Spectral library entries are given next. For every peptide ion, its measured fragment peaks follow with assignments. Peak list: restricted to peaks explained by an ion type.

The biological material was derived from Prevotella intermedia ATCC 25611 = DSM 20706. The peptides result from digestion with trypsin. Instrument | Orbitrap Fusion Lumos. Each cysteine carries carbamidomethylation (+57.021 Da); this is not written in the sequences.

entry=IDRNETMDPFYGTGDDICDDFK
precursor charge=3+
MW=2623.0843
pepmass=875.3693
> 120.080 : 13% = immonium F
> 129.102 : 6% = y1-H2O
> 136.075 : 57% = immonium Y
> 147.112 : 7% = y1
> 159.076 : 5% = internal-GT
> 185.091 : 3% = internal-DP-CO
> 213.087 : 4% = internal-DP
> 217.133 : 24% = internal-PF-CO
> 221.091 : 4% = internal-YG
> 229.117 : 3% = b2
> 245.128 : 15% = internal-PF
> 276.064 : 4% = internal-CD
> 294.180 : 20% = y2
> 360.155 : 5% = internal-DPF
> 391.091 : 12% = internal-CDD
> 408.192 : 3% = internal-PFY
> 409.207 : 9% = y3
> 488.213 : 10% = b8(2+)
> 524.234 : 10% = y4
> 536.740 : 3% = b9(2+)
> 610.273 : 3% = b10(2+)
> 628.304 : 5% = b5
> 666.252 : 3% = y5-H2O
> 684.265 : 37% = y5
> 729.351 : 10% = b6
> 797.349 : 22% = y6
> 832.395 : 4% = a7
> 860.391 : 9% = b7
> 912.376 : 17% = y7
> 957.407 : 11% = b8-H2O
> 958.400 : 11% = b8-NH3
> 975.419 : 100% = b8
> 1027.404 : 7% = y8
> 1072.472 : 4% = b9
> 1084.427 : 29% = y9
> 1185.477 : 11% = y10
> 1191.545 : 16% = a10
> 1219.539 : 31% = b10
> 1224.483 : 12% = y11-H2O
> 1242.496 : 38% = y11
> 1354.605 : 4% = a11
> 1382.607 : 6% = b11
> 1387.552 : 6% = y12-H2O
> 1405.560 : 16% = y12
$$$$
Estimated probability: 0.99

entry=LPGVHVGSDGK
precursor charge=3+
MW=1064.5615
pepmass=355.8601
> 84.081 : 33% = immonium K-NH3
> 86.097 : 100% = immonium L/I
> 110.072 : 58% = immonium H
> 127.087 : 5% = internal-PG-CO
> 129.103 : 64% = y1-H2O
> 130.087 : 18% = y1-NH3
> 147.113 : 20% = y1
> 155.082 : 44% = internal-PG
> 157.097 : 4% = internal-GV
> 183.150 : 9% = a2
> 186.125 : 15% = y2-H2O
> 187.108 : 8% = y2-NH3
> 204.135 : 80% = y2
> 209.141 : 18% = internal-VH-CO
> 237.136 : 26% = internal-VH
> 254.152 : 8% = internal-PGV
> 294.158 : 24% = internal-GVH
> 318.167 : 5% = y10(3+)
> 319.163 : 13% = y3
> 350.177 : 25% = y7(2+)
> 359.158 : 6% = internal-VGSD
> 391.211 : 43% = internal-PGVH
> 393.227 : 8% = internal-GVHV
> 399.712 : 5% = y8(2+)
> 406.196 : 9% = y4
> 428.221 : 6% = y9(2+)
> 445.208 : 8% = y5-H2O
> 463.218 : 58% = y5
> 476.748 : 6% = y10(2+)
> 490.281 : 8% = internal-PGVHV
> 544.274 : 6% = y6-H2O
> 562.287 : 24% = y6
> 681.334 : 5% = y7-H2O
> 699.347 : 22% = y7
> 798.415 : 4% = y8
> 855.440 : 11% = y9
$$$$
Estimated probability: 0.99